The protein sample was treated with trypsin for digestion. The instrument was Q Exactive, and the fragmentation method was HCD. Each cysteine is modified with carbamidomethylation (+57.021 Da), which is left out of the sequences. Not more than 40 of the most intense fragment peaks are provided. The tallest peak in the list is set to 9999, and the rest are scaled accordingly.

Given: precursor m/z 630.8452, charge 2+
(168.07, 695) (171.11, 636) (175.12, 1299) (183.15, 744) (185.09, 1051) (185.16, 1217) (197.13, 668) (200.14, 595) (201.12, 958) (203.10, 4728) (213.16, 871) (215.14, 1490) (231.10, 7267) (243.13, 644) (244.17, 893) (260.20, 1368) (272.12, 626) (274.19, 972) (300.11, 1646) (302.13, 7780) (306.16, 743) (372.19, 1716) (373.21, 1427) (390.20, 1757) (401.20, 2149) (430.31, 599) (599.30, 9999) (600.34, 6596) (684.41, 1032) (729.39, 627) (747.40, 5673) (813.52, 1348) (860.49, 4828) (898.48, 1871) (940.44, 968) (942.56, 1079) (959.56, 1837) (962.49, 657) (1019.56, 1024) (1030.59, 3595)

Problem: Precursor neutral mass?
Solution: 1259.676 Da = 2 × (m/z − 1.00728).

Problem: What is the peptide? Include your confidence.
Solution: TEAVIFPIGGEK (confidence 99%)

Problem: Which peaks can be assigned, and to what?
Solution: 302.13 -> b3, 231.10 -> b2, 600.34 -> y6, 747.40 -> y7, 860.49 -> y8, 203.10 -> a2, 1030.59 -> y10, 401.20 -> b4, 959.56 -> y9, 390.20 -> y4, 372.19 -> y4-H2O, 373.21 -> a4, 185.16 -> int VI-CO, 213.16 -> int VI, 171.11 -> int AV, 729.39 -> y7-H2O

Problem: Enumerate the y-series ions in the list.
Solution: y4, y6, y7, y8, y9 and y10.

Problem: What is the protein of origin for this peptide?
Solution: Polysaccharide chain length determinant N-terminal domain-containing protein (aq_506, O66795), residues 105 to 116.

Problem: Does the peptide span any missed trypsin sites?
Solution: The peptide contains none.

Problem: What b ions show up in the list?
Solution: b2, b3 and b4.